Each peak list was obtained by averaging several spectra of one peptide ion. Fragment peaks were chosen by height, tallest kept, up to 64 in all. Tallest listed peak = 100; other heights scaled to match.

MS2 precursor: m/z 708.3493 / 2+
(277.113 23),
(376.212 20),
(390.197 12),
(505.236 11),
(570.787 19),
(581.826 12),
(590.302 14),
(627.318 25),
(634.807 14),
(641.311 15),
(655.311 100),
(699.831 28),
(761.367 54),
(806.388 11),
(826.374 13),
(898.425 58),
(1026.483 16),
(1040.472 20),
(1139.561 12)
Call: FELQHGNVDTQK, 0.99
Formula: C61H94N18O21 | Bond coverage: 7 of 11
Interpreted peaks: 277.113 is b2+, 376.212 is y3+, 390.197 is b3+, 505.236 is y9-NH3++, 590.302 is y5+, 627.318 is a5+, 634.807 is y11++, 655.311 is b5+, 699.831 is parent-NH3++, 761.367 is y7+, 826.374 is b7+, 898.425 is y8+, 1026.483 is y9+, 1040.472 is b9+, 1139.561 is y10+

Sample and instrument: The analysed material came from Zea mays. Method used for fragmentation: CID.